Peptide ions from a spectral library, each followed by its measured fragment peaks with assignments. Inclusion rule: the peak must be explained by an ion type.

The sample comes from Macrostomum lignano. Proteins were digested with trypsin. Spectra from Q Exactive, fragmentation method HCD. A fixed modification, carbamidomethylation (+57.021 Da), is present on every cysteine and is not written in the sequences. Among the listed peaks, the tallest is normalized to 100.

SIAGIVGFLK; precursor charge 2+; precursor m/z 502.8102
- 120.081 (6) = imm. F
- 129.103 (4) = y1-H2O+
- 130.086 (2) = y1-NH3+
- 147.113 (5) = y1+
- 173.129 (100) = a2+
- 185.128 (1) = internal IA
- 201.124 (18) = b2+
- 205.097 (1) = internal GF
- 242.150 (5) = internal IAG
- 242.187 (1) = y2-H2O+
- 260.197 (7) = y2+
- 272.161 (1) = b3+
- 304.165 (4) = internal VGF
- 318.182 (3) = internal GFL
- 327.202 (1) = internal GIVG
- 329.183 (1) = b4+
- 341.218 (1) = internal AGIV
- 389.255 (1) = y3-H2O+
- 407.266 (3) = y3+
- 446.276 (2) = y4-H2O+
- 464.287 (10) = y4+
- 563.356 (8) = y5+
- 676.438 (1) = y6+
- 733.462 (5) = y7+
- 804.498 (16) = y8+
ID confidence: 0.99

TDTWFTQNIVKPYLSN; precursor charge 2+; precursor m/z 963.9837
- 101.072 (13) = imm. Q
- 120.081 (46) = imm. F
- 133.061 (36) = y1+
- 136.076 (32) = imm. Y
- 159.092 (100) = imm. W
- 173.128 (8) = internal LS-CO
- 185.164 (8) = internal IV-CO
- 189.087 (8) = a2+
- 200.140 (15) = internal NI-CO
- 201.124 (17) = internal LS
- 203.067 (24) = y2-NH3+
- 212.103 (8) = internal TQ-H2O
- 213.159 (7) = internal IV
- 217.082 (50) = b2+
- 220.093 (39) = y2+
- 228.135 (21) = internal NI
- 228.171 (14) = internal VK
- 230.114 (20) = internal TQ
- 233.129 (35) = internal PY-CO
- 243.109 (18) = internal QN
- 249.124 (11) = internal FT
- 260.140 (29) = internal TW-CO
- 261.124 (66) = internal PY
- 270.124 (9) = internal TW-H2O
- 288.135 (40) = internal TW
- 300.119 (26) = b3-H2O+
- 306.161 (11) = internal WF-CO
- 318.129 (53) = b3+
- 327.203 (19) = internal NIV
- 333.178 (17) = y3+
- 334.154 (9) = internal WF
- 344.156 (24) = internal TQN
- 356.194 (19) = internal QNI
- 374.208 (47) = internal PYL
- 385.149 (8) = internal DTW-H2O
- 389.217 (8) = internal KPY
- 403.160 (8) = internal DTW
- 435.204 (11) = internal TWF
- 457.240 (30) = internal TQNI
- 461.239 (20) = internal PYLS
- 476.215 (13) = a4+
- 486.199 (31) = b4-H2O+
- 491.225 (11) = internal FTQN
- 502.303 (25) = internal KPYL
- 504.209 (11) = b4+
- 576.265 (8) = y5-NH3+
- 593.294 (79) = y5+
- 633.268 (12) = b5-H2O+
- 651.278 (12) = b5+
- 703.379 (14) = y6-H2O+
- 704.362 (21) = y6-NH3+
- 721.389 (60) = y6+
- 734.312 (7) = b6-H2O+
- 820.456 (22) = y7+
- 1047.585 (10) = y9+
- 1107.504 (9) = b9+
- 1276.683 (7) = y11+
ID confidence: 0.99